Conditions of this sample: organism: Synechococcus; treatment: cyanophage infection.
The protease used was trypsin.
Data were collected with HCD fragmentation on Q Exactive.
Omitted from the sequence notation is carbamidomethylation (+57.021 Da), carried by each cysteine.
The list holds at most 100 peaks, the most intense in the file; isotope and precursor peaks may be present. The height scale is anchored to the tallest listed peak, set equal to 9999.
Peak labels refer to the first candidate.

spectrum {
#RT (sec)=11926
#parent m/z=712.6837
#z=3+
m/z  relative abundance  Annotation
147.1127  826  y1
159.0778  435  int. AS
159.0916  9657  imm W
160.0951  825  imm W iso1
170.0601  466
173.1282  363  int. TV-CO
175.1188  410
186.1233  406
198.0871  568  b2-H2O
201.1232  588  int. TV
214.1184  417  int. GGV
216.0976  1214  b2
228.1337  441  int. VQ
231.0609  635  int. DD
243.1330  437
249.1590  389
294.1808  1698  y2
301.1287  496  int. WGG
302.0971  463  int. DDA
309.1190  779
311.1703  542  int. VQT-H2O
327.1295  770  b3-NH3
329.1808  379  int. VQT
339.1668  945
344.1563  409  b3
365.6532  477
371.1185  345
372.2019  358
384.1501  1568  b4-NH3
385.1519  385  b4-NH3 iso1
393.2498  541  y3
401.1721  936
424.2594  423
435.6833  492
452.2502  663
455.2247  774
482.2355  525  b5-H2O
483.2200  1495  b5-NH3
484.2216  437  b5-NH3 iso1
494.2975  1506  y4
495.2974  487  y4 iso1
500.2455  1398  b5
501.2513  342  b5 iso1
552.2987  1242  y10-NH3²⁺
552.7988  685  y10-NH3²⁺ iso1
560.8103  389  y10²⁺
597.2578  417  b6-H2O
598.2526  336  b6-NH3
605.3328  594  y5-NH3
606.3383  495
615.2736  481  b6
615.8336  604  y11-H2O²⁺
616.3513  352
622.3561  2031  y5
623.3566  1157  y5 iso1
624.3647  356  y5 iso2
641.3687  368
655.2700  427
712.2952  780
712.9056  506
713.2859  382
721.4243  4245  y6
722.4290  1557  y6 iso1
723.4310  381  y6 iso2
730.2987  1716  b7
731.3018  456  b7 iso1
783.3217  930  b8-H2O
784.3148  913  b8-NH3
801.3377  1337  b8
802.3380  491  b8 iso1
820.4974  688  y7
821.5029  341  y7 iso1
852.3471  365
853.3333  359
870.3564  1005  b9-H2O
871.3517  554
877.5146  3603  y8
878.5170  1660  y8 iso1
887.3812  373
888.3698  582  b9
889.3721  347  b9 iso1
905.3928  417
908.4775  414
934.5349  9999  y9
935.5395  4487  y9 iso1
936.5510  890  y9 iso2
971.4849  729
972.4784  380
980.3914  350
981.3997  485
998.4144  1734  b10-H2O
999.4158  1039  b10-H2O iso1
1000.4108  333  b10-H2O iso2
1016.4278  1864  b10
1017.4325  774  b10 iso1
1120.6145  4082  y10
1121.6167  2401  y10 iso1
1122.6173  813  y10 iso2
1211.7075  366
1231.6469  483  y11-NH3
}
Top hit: QSQGVDDASQWGGVVQTVFK
ID confidence: confident, 99%
Modified residues: none | Error: +0.4 ppm | Bonds covered: 17 of 19 | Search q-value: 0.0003 | Measured neutral mass: 2135.029 Da | Peptide ends: one end was not made by the enzyme